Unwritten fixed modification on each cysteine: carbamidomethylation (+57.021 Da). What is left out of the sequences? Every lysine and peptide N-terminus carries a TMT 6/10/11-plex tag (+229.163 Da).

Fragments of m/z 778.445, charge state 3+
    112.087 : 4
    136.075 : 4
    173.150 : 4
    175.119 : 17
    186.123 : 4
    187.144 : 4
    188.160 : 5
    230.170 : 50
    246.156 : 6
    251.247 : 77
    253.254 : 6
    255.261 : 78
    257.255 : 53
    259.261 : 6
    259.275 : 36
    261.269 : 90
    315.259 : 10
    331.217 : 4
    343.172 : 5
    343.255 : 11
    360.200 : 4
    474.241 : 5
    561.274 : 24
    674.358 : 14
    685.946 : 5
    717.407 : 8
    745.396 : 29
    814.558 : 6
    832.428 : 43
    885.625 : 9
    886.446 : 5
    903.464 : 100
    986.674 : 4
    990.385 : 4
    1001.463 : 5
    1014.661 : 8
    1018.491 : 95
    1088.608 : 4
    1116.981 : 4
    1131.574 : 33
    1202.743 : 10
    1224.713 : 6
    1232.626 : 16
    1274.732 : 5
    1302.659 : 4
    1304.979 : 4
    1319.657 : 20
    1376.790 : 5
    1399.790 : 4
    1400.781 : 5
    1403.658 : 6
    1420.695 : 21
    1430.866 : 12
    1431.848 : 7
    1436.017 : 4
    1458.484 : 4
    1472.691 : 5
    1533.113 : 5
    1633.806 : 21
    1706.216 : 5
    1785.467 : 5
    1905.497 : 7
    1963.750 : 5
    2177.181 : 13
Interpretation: IKGGVTSTIDASAISNNAR [99%]
Calculated monoisotopic mass: 2332.3116 Da
Intensity explained: 52%
Backbone bonds with an ion: 17 of 18
Protein: Hemicentin (MGAL_10B052986, A0A8B6GHQ6)
Residues: 1513-1531
Neutral mass: 2332.313 Da
Fragment assignments: 175.119 y1; 246.156 y2; 360.200 y3; 474.241 y4; 561.274 y5; 674.358 y6; 745.396 y7; 832.428 y8; 903.464 y9; 1018.491 y10; 1131.574 y11; 1232.626 y12; 1319.657 y13; 1420.695 y14; 1633.806 y17; 343.255 b1; 814.558 b4; 1202.743 b8; 1430.866 b10; 343.172 y3-NH3; 886.446 y9-NH3; 1001.463 y10-NH3; 315.259 a1; 112.087 imm. R-NH3; 230.170 cleaved tag

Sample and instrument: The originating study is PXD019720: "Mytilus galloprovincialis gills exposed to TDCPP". Source species: Mytilus galloprovincialis. Recorded for this sample: run type: fraction series; material: gills; mixed conditions: control, solvent control (acetone) and TDCPP 10 µg/L at 7 and 28 days; extract: high pH reversed-phase peptide fraction; fraction: fraction 7. The digestion used trypsin. Analysis was carried out on LTQ Orbitrap Elite.